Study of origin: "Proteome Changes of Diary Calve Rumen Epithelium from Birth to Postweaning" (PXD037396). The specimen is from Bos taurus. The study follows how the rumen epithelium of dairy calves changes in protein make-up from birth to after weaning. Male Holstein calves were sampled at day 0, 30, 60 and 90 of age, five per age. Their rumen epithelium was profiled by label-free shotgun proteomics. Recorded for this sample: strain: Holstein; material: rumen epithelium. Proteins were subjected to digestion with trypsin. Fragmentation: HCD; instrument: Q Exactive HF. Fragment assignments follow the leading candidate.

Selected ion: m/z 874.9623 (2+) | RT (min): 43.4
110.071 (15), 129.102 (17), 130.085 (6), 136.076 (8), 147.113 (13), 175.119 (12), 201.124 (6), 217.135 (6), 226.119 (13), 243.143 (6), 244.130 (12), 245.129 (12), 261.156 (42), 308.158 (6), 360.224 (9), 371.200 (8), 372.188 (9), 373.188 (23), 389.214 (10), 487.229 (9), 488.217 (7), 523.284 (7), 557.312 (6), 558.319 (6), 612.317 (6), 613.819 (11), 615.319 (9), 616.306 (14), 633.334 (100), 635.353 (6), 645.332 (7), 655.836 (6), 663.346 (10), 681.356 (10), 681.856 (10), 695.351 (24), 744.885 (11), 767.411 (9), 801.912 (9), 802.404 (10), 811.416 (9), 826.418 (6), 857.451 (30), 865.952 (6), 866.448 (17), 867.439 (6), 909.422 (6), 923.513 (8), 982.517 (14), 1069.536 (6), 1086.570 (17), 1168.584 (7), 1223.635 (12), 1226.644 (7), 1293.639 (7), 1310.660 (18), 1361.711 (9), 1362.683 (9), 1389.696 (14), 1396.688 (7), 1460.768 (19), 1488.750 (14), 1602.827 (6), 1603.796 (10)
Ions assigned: 147.113 is y1, 261.156 is y2, 360.224 is y3, 523.284 is y4, 767.411 is y6, 923.513 is y7, 1086.570 is y8, 1223.635 is y9, 612.317 is y9++, 1310.660 is y10, 655.836 is y10++, 663.346 is b6, 826.418 is b7, 982.517 is b8, 1226.644 is b10, 613.819 is b10++, 1389.696 is b11, 695.351 is b11++, 1488.750 is b12, 744.885 is b12++, 1602.827 is b13, 801.912 is b13++, 129.102 is y1-H2O, 130.085 is y1-NH3, 243.143 is y2-H2O, 244.130 is y2-NH3, 1069.536 is y8-NH3, 1293.639 is y10-NH3, 308.158 is b3-H2O, 645.332 is b6-H2O, 635.353 is a6, 1460.768 is a12, 865.952 is p-H2O++, 866.448 is p-NH3++, 201.124 is internal LS, 217.135 is internal PF-CO, 245.129 is internal PF, 110.071 is Imm-H, 136.076 is Imm-Y
Interpretation: (-17.03)-QTLLSHYRPFYVNK (secure)
PTMs: cyclisation to pyroglutamate on the N-terminus
Chemical formula: C83H121N21O21
Precursor mass error: +3.1 ppm
Explained intensity: 55%
Backbone bonds with an ion: 9 of 13
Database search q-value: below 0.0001
Order not shown by the fragments: Q1-L4, P9-F10